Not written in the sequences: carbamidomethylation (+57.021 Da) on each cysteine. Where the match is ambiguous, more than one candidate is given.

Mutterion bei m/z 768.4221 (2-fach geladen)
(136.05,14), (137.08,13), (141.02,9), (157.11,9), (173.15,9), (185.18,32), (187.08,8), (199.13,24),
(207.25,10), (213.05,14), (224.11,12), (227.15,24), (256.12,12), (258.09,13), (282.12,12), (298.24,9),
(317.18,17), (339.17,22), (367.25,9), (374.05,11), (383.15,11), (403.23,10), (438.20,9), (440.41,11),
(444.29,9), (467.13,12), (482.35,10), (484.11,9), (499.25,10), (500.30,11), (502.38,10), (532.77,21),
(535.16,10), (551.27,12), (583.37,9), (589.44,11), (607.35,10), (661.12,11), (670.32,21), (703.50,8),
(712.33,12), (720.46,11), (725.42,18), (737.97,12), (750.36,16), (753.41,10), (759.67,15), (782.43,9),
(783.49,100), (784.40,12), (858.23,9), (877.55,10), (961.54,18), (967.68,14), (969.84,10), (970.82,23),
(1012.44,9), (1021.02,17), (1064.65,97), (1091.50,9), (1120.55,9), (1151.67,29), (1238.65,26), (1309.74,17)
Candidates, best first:
1. LLASSPALPSSGAQAR[Label:13C(6)15N(4)] 99%
PTMs: a heavy SILAC label on R16
Elemental formula: C59[13C]6H112N16[15N]4O22
Mass error: -3.0 ppm
Bond coverage: 8 of 15
Protein match: G2 and S phase-expressed protein 1 (GTSE1, Q9NYZ3)
Position in protein: 183-198
Organism: Homo sapiens
Residues the ladder does not order: A7-L8, P9-Q14
Peak annotations:
185.18 y1+
256.12 y2+
783.49 y8+
967.68 y10+
1064.65 y11+
1151.67 y12+
1238.65 y13+
1309.74 y14+
227.15 b2+
298.24 b3+
753.41 b8+
444.29 a5+
367.25 b4-H2O+ or y3-NH3+
759.67 parent-H2O++
784.40 y8+ isotope

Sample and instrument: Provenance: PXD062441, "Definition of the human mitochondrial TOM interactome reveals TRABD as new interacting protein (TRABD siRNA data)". Biological source: Homo sapiens. The sample: strain: HEK293 Flp-In T-REx; material: whole cell lysate; medium: SILAC DMEM high glucose with 10% dialyzed FBS; time: 72 h after siRNA transfection; silac mix: TRABD siRNA versus non-targeting siRNA. Digestion was done with trypsin. Instrument: Orbitrap Ascend, HCD. MS2 resolution: low (0.5 m/z tolerance).